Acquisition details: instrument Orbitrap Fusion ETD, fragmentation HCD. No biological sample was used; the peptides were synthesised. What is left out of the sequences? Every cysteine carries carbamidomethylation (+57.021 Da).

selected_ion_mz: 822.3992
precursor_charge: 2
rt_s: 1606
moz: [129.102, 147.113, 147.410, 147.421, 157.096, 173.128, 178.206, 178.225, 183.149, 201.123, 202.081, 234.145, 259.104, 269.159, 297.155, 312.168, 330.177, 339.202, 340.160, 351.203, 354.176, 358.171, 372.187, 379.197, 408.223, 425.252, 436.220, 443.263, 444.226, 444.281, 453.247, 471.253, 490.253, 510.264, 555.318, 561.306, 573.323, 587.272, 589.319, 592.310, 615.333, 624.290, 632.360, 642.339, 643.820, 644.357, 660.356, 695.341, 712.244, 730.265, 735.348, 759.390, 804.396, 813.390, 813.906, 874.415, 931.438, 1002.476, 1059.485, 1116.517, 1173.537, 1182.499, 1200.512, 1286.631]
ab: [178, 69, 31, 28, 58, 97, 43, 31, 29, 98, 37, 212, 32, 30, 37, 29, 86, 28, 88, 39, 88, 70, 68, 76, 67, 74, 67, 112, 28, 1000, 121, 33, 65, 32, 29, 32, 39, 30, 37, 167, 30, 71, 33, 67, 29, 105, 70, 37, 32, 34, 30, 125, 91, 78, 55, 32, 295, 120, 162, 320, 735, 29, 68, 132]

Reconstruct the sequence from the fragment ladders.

The precursor is at m/z 822.3992, its charge is 2+, and its neutral mass is 1642.784 Da.

Reading from the C-terminal end, the y series starts at water plus a proton (19.018):
y1 147.113: +128.095 = K
y2 234.145: +87.032 = S
y4 444.281: +210.136 = a gap (could be L/I + P, in either order)
y5 573.323: +129.042 = E
y6 644.357: +71.034 = A
y7 759.390: +115.033 = D
y8 874.415: +115.025 = D
y9 931.438: +57.023 = G
y10 1002.476: +71.038 = A
y11 1059.485: +57.009 = G
y12 1116.517: +57.032 = G
y13 1173.537: +57.020 = G
y14 1286.631: +113.094 = L/I
From the last y ion up to MH+: 357.16 = an unassigned stretch

Here is the b series, read from the N-terminus and starting from a proton (1.007):
b? 157.096: +156.089 = a gap (could be R, or G + V, in either order)
b? 358.171: +201.075 = a gap (could be N + S, in either order)
b? 471.253: +113.082 = L/I
b? 1200.512: +729.259 = an unassigned stretch

From these steps alone: [156.089 Da][201.075 Da]LGGGAGDDAE[210.136 Da]SK. I and L are not distinguished.

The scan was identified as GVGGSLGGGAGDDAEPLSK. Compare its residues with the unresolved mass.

The gap of 156.089 is GV, calculated 156.090.
The gap of 201.075 is GGS, calculated 201.075.
The gap of 210.136 is PL, calculated 210.137.
Total: 1642.780 Da calculated, 1642.784 Da from the precursor.

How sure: very high
Fragment matches: y4 (444.281); y13 (1173.537); y12 (1116.517); y9 (931.438); y2 (234.145); a2 (129.102); y11 (1059.485); y14 (1286.631); y7 (759.390); b6-H2O (453.247); y10 (1002.476); a6 (443.263); y6 (644.357); internal SL (201.123); internal SL-CO (173.128); b5-H2O (340.160); a5 (330.177); p-H2O²⁺ (813.390); b5 (358.171); y1 (147.113); b15 (1200.512); b2 (157.096); y5 (573.323); internal GGS (202.081); b10-H2O (695.341); b6 (471.253); b7-H2O (510.264); y8 (874.415); y17-H2O²⁺ (735.348); y13²⁺ (587.272); y14²⁺ (643.820); b15-H2O (1182.499); y5-H2O (555.318)